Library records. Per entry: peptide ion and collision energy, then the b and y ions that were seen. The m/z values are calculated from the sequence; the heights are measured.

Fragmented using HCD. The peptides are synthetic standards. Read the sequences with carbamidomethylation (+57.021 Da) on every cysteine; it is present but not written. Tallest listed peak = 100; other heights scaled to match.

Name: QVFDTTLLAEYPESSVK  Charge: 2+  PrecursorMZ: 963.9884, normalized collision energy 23
147.113	4	y1
228.134	22	b2
246.181	3	y2
333.213	5	y3
375.203	8	b3
420.245	5	y4
490.230	6	b4
591.277	10	b5
646.341	54	y6
692.325	8	b6
719.377	1	y13²⁺
805.409	17	b7
809.404	46	y7
850.425	5	y15²⁺
918.493	23	b8
938.447	52	y8
989.530	12	b9
1009.484	100	y9
1118.573	13	b10
1122.568	65	y10
1235.652	24	y11
1281.636	7	b11
1336.699	18	y12
1437.747	9	y13
1552.774	11	y14
1681.796	1	b15
1699.843	19	y15

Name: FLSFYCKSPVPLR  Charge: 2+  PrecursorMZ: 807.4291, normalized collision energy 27
175.119	18	y1
261.160	25	b2
348.192	17	b3
385.256	44	y3
478.771	3	y8²⁺
495.260	2	b4
560.303	15	y9²⁺
581.377	43	y5
633.837	28	y10²⁺
658.324	2	b5
668.409	68	y6
677.353	100	y11²⁺
733.895	23	y12²⁺
796.504	28	y7
818.354	5	b6
946.449	12	b7
956.535	50	y8
1033.481	20	b8
1119.598	40	y9
1229.602	19	b10
1266.666	11	y10
1353.698	30	y11
1439.739	2	b12

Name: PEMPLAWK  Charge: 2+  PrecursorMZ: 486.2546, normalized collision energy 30
147.113	36	y1
227.103	100	b2
307.687	4	y5²⁺
333.192	34	y2
358.143	25	b3
404.229	17	y3
517.313	6	y4
568.280	5	b5
614.366	67	y5
639.317	16	b6
745.407	62	y6
874.449	45	y7

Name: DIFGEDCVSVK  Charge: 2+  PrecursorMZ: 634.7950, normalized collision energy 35
147.113	30	y1
229.118	61	b2
246.181	9	y2
333.213	41	y3
376.187	3	b3
432.282	14	y4
433.208	3	b4
447.205	1	y8²⁺
520.740	7	y9²⁺
592.312	25	y5
707.339	29	y6
836.382	26	y7
893.403	100	y8
1040.472	59	y9

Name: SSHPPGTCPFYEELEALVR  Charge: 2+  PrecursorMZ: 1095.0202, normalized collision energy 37
175.119	41	y1
274.187	5	y2
312.130	57	b3
409.183	8	b4
458.309	38	y4
587.351	7	y5
700.435	18	y6
763.371	7	y12²⁺
824.336	5	b8
829.478	17	y7
890.932	24	y15²⁺
939.459	100	y16²⁺
958.520	28	y8
1121.584	25	y9
1268.652	15	y10
1365.705	99	y11
1525.736	15	y12
1626.783	7	y13
1683.805	17	y14
1780.857	40	y15
1877.910	17	y16